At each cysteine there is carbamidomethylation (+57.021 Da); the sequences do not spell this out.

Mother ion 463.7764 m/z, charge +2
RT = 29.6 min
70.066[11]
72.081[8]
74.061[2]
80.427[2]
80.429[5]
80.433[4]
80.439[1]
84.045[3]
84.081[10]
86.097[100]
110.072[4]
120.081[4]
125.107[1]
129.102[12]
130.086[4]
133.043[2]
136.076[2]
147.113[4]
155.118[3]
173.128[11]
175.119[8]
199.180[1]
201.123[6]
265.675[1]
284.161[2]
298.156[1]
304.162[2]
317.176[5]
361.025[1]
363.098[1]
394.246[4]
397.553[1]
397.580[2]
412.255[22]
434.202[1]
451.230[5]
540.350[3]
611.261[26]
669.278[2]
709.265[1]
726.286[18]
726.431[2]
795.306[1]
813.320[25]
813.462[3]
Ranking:
#1 LSWKPPAK: 99%
Modifications: none | Formula: C45H71N11O10 | Share of listed intensity explained: 57% | Cleavages seen: 5 of 7 | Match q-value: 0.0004
Peaks accounted for: 86.097 -> imm. L/I, 412.255 -> y4, 129.102 -> y1-H2O, 173.128 -> a2, 70.066 -> imm. P, 84.081 -> imm. K-NH3, 201.123 -> b2, 147.113 -> y1, 130.086 -> y1-NH3, 394.246 -> y4-H2O, 813.462 -> y7, 540.350 -> y5, 726.431 -> y6
Probable co-eluting peptide: LSDCFER (2+), giving 175.119 -> y1, 304.162 -> y2, 451.230 -> y3, 611.261 -> y4, 726.286 -> y5, 813.320 -> y6

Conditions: Sample from Schistosoma mansoni. The sample: material: esophageal fragment; time: adult, 45 days after mouse infection. The protease here was trypsin.